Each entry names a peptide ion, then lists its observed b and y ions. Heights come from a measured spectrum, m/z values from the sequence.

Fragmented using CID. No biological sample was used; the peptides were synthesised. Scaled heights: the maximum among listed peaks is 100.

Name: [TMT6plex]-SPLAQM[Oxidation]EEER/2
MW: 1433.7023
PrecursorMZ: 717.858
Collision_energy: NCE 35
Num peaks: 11
304.162 88 y2
317.202 100 b1
433.204 38 y3
527.339 38 b3
598.376 38 b4
726.435 38 b5
908.378 12 y7
1002.513 25 b7
1118.515 88 y9
1131.555 50 b8
1260.598 25 b9

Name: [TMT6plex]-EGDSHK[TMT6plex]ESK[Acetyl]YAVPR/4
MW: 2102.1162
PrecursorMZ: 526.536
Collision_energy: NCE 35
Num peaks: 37
175.119 3 y1
272.172 18 y2
303.174 5 y5++
331.178 4 y8+++
359.213 7 b1
371.240 34 y3
378.180 11 b5++
388.227 4 y6++
414.556 54 b7+++
416.234 10 b2
431.743 4 y7++
442.277 49 y4
443.566 41 b8+++
496.264 20 y8++
500.268 60 b9+++
531.261 58 b3
554.623 33 b10+++
556.809 20 b6++
563.304 3 y12+++
578.302 41 b11+++
582.311 3 y13+++
605.341 90 y5
611.325 9 b12+++
618.293 14 b4
621.330 16 b7++
643.675 8 b13+++
664.846 24 b8++
674.893 100 y9++
743.422 1 y10++
749.899 19 b9++
755.352 2 b5
775.446 21 y6
831.430 2 b10++
844.452 4 y12++
862.478 20 y7
866.949 2 b11++
991.521 11 y8

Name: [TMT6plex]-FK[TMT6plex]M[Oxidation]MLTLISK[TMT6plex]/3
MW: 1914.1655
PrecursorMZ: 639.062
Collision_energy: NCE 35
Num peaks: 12
376.276 33 y1
463.308 100 y2
506.790 33 b4++
563.332 67 b5++
576.392 83 y3
613.856 67 b6++
670.398 83 b7++
689.476 33 y4
726.940 67 b8++
770.456 33 b9++
790.524 50 y5
881.532 17 b3

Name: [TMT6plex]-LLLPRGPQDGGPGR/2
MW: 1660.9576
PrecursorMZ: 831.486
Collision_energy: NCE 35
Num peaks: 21
329.193 1 y3
343.254 5 b1
386.215 1 y4
443.236 80 y5
456.338 11 b2
547.279 1 y11++
558.263 1 y6
569.422 14 b3
603.821 2 y12++
610.372 15 b9++
660.363 1 y13++
744.430 7 b13++
783.374 2 y8
840.396 7 y9
879.598 1 b6
1093.550 2 y11
1104.709 2 b8
1219.736 100 b9
1276.757 1 b10
1333.779 2 b11
1487.853 3 b13

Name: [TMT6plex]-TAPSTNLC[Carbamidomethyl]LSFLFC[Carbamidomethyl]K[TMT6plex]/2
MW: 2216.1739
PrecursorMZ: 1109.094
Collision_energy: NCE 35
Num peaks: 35
331.218 11 b1
376.276 29 y1
402.255 38 b2
499.308 1 b3
536.306 51 y2
572.325 3 y7++
586.340 8 b4
652.341 1 y8++
683.375 56 y3
687.387 9 b5
708.883 1 y9++
765.904 3 y10++
796.459 61 y4
801.430 29 b6
816.428 2 y11++
859.944 3 y12++
908.470 21 y13++
914.514 43 b7
943.527 60 y5
1030.559 100 y6
1074.545 33 b8
1143.643 44 y7
1187.629 36 b9
1274.661 15 b10
1303.674 68 y8
1416.758 22 y9
1421.730 24 b11
1530.801 30 y10
1534.814 17 b12
1631.849 8 y11
1681.882 13 b13
1718.881 6 y12
1815.933 89 y13
1841.913 11 b14
1886.971 18 y14

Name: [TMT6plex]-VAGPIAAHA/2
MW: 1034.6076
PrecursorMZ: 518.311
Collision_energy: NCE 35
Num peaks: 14
227.114 29 y2
298.151 8 y3
329.239 5 b1
369.188 6 y4
400.276 4 b2
457.297 7 b3
473.787 83 b8++
554.350 1 b4
579.325 1 y6
636.346 2 y7
667.434 22 b5
707.383 5 y8
738.471 36 b6
809.508 100 b7

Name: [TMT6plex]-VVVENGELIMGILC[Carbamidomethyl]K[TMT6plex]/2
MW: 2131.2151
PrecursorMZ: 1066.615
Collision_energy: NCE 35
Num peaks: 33
329.239 20 b1
376.276 22 y1
428.307 38 b2
527.375 29 b3
536.306 34 y2
588.856 1 y8++
649.390 51 y3
653.377 1 y9++
656.418 39 b4
681.888 1 y10++
762.474 13 y4
770.461 25 b5
803.431 3 y12++
819.496 70 y5
827.482 13 b6
852.965 3 y13++
902.499 1 y14++
950.536 100 y6
956.525 78 b7
1069.609 27 b8
1176.705 41 y8
1182.693 73 b9
1305.747 11 y9
1313.734 31 b10
1362.769 32 y10
1370.755 19 b11
1476.812 32 y11
1483.839 23 b12
1596.923 11 b13
1605.854 31 y12
1704.923 26 y13
1756.954 7 b14
1803.991 19 y14

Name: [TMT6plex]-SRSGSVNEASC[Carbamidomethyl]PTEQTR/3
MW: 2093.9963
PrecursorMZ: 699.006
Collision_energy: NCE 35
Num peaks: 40
237.155 1 b2++
276.167 2 y2
280.671 1 b3++
309.182 1 b4++
352.698 2 b5++
366.188 12 y6++
402.232 5 b6++
404.225 16 y3
446.203 9 y7++
459.254 30 b7++
473.303 2 b2
523.775 97 b8++
525.238 13 y9++
533.268 9 y4
559.294 66 b9++
560.335 9 b3
589.759 2 y10++
602.810 44 b10++
617.357 1 b4
634.315 10 y5
646.780 3 y11++
682.825 61 b11++
731.368 100 y6
768.341 3 y14++
781.875 12 b13++
803.457 5 b6
846.396 35 b14++
889.908 3 y16++
891.399 25 y7
910.426 16 b15++
917.500 5 b7
960.950 18 b16++
978.431 38 y8
1046.543 6 b8
1049.468 26 y9
1117.580 7 b9
1178.511 5 y10
1204.612 4 b10
1292.554 2 y11
1364.643 2 b11

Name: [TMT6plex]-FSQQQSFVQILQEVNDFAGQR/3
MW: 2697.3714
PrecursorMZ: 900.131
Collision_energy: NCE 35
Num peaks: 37
303.178 5 y2
360.199 81 y3
377.239 10 b1
431.236 61 y4
453.725 2 y8++
464.271 5 b2
518.246 2 y9++
578.305 51 y5
582.276 10 y10++
592.329 15 b3
638.818 5 y11++
693.331 56 y6
695.360 10 y12++
720.388 27 b4
759.389 17 y13++
807.374 100 y7
808.923 17 y14++
848.446 32 b5
882.457 29 y15++
906.443 22 y8
935.478 17 b6
990.003 5 y17++
1035.485 37 y9
1054.032 7 y18++
1082.547 32 b7
1161.577 41 y20++
1163.544 41 y10
1181.615 56 b8
1276.628 17 y11
1309.674 37 b9
1389.712 7 y12
1422.758 59 b10
1517.771 2 y13
1535.842 32 b11
1663.901 7 b12
1792.943 5 b13
1892.011 5 b14

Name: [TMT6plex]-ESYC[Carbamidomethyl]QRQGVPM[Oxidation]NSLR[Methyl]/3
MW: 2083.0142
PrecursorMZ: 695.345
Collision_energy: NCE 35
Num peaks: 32
302.219 5 y2
325.668 1 y5++
359.213 13 b1
374.195 16 y6++
389.251 2 y3
423.729 2 y7++
446.245 11 b2
452.239 1 y8++
503.294 7 y4
527.253 49 b6++
591.282 16 b7++
609.308 14 b3
619.793 14 b8++
650.329 53 y5
658.349 15 y11++
669.327 100 b9++
717.854 4 b10++
738.364 3 y12++
747.382 40 y6
769.339 11 b4
791.371 8 b11++
819.896 3 y13++
846.450 6 y7
848.393 10 b12++
863.412 28 y14++
891.909 33 b13++
897.397 15 b5
903.472 13 y8
948.451 75 b14++
1031.530 9 y9
1181.557 1 b7
1337.647 8 b9

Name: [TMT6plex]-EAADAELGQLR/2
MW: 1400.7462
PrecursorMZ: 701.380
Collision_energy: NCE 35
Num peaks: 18
288.203 1 y2
359.213 16 b1
430.250 10 b2
473.283 6 y4
501.287 8 b3
586.367 46 y5
616.314 100 b4
687.351 10 b5
715.410 3 y6
786.447 99 y7
816.394 51 b6
901.474 13 y8
929.478 14 b7
972.511 14 y9
986.499 8 b8
1043.548 25 y10
1114.558 12 b9
1227.642 9 b10

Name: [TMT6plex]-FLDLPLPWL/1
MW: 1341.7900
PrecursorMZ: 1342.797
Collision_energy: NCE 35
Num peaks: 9
415.234 6 y3
490.323 7 b2
605.350 81 b3
625.371 1 y5
718.434 77 b4
815.486 17 b5
928.570 100 b6
1025.623 1 b7
1211.703 33 b8

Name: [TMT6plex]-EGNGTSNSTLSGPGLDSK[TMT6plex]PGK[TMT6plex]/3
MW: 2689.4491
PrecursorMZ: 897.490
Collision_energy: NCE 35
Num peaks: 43
359.213 11 b1
376.276 26 y1
416.234 5 b2
433.297 6 y2
444.308 8 y4++
487.824 100 y5++
530.350 95 y3
545.337 12 y6++
587.299 9 b4
601.879 6 y7++
630.390 3 y8++
678.916 66 y9++
688.346 11 b5
707.427 63 y10++
750.943 18 y11++
775.378 9 b6
807.485 9 y12++
858.009 18 y13++
887.608 15 y4
889.421 46 b7
958.546 12 y15++
974.640 18 y5
976.453 14 b8
1002.062 9 y16++
1052.586 6 y17++
1077.501 11 b9
1081.061 15 b18++
1089.667 15 y6
1129.587 6 b19++
1138.118 9 y19++
1166.629 15 y20++
1190.585 15 b10
1202.751 26 y7
1259.772 54 y8
1277.617 18 b11
1334.639 11 b12
1356.825 8 y9
1413.847 3 y10
1488.713 2 b14
1500.879 5 y11
1601.797 2 b15
1613.963 2 y12
1716.824 20 b16

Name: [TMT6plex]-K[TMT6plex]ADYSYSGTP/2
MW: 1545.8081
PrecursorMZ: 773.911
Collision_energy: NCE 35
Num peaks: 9
512.297 3 b5++
587.428 2 b1
593.829 6 b6++
637.345 10 b7++
665.856 20 b8++
716.380 100 b9++
936.555 1 b4
1023.588 1 b5
1186.651 2 b6